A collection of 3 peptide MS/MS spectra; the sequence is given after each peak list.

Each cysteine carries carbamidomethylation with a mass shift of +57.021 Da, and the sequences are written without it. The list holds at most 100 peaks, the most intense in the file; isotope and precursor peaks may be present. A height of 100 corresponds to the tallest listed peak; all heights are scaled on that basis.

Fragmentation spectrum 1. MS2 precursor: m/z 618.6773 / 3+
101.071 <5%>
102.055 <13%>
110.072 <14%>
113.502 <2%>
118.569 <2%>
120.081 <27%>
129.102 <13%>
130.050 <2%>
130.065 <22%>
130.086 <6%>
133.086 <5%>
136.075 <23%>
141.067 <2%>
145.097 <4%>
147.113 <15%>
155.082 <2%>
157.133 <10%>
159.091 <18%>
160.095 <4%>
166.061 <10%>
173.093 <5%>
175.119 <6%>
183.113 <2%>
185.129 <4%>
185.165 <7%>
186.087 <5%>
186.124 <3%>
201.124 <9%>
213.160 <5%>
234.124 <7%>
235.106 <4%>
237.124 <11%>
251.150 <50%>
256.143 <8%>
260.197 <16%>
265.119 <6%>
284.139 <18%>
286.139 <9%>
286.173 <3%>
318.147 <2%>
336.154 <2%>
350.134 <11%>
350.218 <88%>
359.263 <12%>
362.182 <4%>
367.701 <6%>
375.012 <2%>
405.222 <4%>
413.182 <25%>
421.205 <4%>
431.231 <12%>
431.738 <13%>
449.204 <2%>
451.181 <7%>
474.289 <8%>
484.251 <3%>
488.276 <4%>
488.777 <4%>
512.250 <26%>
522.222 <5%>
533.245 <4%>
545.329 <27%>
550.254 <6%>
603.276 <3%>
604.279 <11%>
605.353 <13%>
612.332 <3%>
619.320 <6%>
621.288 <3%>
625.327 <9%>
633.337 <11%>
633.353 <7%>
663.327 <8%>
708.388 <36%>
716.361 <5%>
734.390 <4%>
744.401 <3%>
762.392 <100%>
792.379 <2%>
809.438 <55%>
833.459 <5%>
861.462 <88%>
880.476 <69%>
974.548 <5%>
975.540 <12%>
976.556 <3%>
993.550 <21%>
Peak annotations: 102.06 Imm-E; 110.07 Imm-H; 129.10 y1-H2O; 130.09 y1-NH3; 136.08 Imm-Y; 145.10 internal AT-CO; 147.11 y1; 155.08 internal AT-H2O; 157.13 internal LA-CO; 159.09 Imm-W; 160.10 Imm-W iso1; 173.09 internal AT; 185.13 internal LA; 185.17 internal VL-CO; 213.16 internal VL; 235.11 internal YA; 237.12 internal TY-CO; 251.15 b2; 256.14 internal PW-CO; 260.20 y2; 265.12 internal TY; 284.14 internal PW; 286.14 internal ADV; 318.15 internal ATY-H2O; 336.15 internal ATY; 350.13 internal YAD; 350.22 b3; 359.26 y3; 405.22 y7++; 413.18 internal PWE; 431.23 b7++; 431.74 y8-H2O++; 449.20 internal YADV; 451.18 internal TYAD; 474.29 y4; 488.28 y9-H2O++; 488.78 y9-NH3++; 512.25 internal VPWE; 545.33 y5; 605.35 a5; 633.35 b5; 708.39 y6; 744.40 y13-NH3++; 762.39 b6; 809.44 y7; 861.46 b7; 880.48 y8; 974.55 b8; 975.54 y9-H2O; 993.55 y9
Matches:
  IHVPWEVLATYADVLK: 99%
Observed mass: 1853.010 Da

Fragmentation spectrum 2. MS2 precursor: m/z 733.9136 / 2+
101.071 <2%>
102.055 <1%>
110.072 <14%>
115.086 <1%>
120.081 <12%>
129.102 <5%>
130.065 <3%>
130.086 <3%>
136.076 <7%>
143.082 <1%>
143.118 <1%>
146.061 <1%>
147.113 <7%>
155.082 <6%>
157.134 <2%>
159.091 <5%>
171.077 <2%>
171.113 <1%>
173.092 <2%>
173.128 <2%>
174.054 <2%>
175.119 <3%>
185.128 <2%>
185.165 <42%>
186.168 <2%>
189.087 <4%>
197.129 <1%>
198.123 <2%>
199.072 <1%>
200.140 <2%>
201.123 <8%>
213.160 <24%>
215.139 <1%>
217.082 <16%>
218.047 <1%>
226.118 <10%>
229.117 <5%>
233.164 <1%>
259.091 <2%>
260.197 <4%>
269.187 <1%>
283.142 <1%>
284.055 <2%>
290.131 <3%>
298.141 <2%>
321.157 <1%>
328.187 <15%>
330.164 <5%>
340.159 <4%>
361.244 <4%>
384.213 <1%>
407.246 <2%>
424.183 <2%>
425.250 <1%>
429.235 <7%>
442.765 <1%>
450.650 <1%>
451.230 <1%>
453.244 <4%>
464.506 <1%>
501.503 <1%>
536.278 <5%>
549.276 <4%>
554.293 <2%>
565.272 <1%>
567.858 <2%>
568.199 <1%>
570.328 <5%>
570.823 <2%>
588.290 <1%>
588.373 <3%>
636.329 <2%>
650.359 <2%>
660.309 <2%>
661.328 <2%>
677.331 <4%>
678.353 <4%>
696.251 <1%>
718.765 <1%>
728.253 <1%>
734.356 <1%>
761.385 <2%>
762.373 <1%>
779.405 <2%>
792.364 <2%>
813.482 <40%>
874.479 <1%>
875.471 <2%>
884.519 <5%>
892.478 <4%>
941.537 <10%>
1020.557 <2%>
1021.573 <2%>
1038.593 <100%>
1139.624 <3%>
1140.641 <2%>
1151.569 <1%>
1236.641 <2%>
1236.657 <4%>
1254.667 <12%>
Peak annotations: 101.07 Imm-Q; 129.10 y1-H2O; 130.09 y1-NH3; 147.11 y1; 155.08 internal PG; 185.17 a2; 186.17 a2 iso1; 189.09 internal DT-CO; 197.13 internal LT-H2O; 198.12 internal PQ-CO; 199.07 internal DT-H2O; 201.12 internal LD-CO; 213.16 b2; 215.14 internal LT; 217.08 internal DT; 226.12 internal PQ; 229.12 internal LD; 260.20 y2; 328.19 b3; 330.16 internal LDT; 340.16 internal PQN; 361.24 y3; 407.25 y7++; 429.24 b4; 442.77 y8++; 451.23 internal PGAPQ; 453.24 internal PQNL; 554.29 internal PQNLT; 565.27 internal PGAPQN; 570.33 y11++; 588.37 y5; 636.33 b7-H2O; 813.48 y7; 884.52 y8; 941.54 y9; 1021.57 y10-NH3; 1038.59 y10; 1236.66 y12-H2O; 1254.67 y12
Matches:
  VLDTPGAPQNLTIK: 99%
Observed mass: 1465.813 Da

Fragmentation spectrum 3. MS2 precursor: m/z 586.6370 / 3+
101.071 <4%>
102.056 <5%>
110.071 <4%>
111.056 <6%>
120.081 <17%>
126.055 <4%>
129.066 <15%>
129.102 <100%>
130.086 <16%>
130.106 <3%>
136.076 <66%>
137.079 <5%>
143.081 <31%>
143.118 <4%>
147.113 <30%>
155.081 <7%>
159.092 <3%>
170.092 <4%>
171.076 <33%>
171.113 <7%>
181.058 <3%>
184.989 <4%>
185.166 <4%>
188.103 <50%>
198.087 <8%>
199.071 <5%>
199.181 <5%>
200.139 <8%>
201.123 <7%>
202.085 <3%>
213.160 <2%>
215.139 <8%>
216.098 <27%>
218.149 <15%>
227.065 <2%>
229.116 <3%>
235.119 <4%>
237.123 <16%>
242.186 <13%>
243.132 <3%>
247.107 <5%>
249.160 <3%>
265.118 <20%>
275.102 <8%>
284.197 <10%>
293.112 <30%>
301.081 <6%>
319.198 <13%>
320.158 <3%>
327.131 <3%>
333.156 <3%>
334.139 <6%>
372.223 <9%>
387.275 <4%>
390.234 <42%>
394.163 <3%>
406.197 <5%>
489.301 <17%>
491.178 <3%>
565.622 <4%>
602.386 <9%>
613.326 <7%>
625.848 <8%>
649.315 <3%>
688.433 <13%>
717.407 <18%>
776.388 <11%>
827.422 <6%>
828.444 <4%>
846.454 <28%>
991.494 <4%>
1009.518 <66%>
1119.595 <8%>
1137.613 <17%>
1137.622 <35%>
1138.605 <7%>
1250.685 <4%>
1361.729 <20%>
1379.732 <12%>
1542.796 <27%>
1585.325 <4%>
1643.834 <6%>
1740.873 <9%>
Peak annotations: 102.06 Imm-E; 129.10 y1-H2O; 130.09 y1-NH3; 130.11 y1-H2O iso1; 136.08 Imm-Y; 137.08 Imm-Y iso1; 143.12 internal VA-CO; 147.11 y1; 171.11 internal VA; 185.17 internal LV-CO; 188.10 a2; 198.09 b2-H2O; 199.07 b2-NH3; 200.14 y2-H2O; 201.12 y2-NH3; 213.16 internal LV; 215.14 internal EI-CO; 216.10 b2; 218.15 y2; 229.12 internal DL; 237.12 internal TY-CO; 242.19 internal IK; 243.13 internal EI; 247.11 internal TY-H2O; 265.12 internal TY; 275.10 internal YE-H2O; 284.20 internal LVA; 293.11 internal YE; 319.20 y3; 372.22 y4-H2O; 390.23 y4; 394.16 internal TYE; 406.20 internal YEI; 489.30 y5; 491.18 b4-NH3; 602.39 y6; 625.85 y11++; 717.41 y7; 828.44 y8-H2O; 846.45 y8; 991.49 y9-H2O; 1009.52 y9; 1119.60 y10-H2O; 1137.61 y10; 1250.69 y11; 1361.73 y12-H2O; 1379.73 y12; 1542.80 y13; 1643.83 y14
Matches:
  NTYEIKYEDLVATAK: 99%
Observed mass: 1756.889 Da

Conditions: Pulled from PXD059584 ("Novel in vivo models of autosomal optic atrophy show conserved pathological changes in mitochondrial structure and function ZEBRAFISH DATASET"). Source species: Danio rerio. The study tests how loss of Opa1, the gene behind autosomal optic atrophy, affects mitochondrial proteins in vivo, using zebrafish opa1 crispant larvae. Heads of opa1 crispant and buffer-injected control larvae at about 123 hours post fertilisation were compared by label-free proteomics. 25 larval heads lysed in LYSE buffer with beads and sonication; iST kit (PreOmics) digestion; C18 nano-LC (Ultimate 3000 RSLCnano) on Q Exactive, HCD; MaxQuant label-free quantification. Protein digestion was performed with trypsin. Note that the instrument was Q Exactive. Charge deconvolution was applied to those fragments whose charge was readable.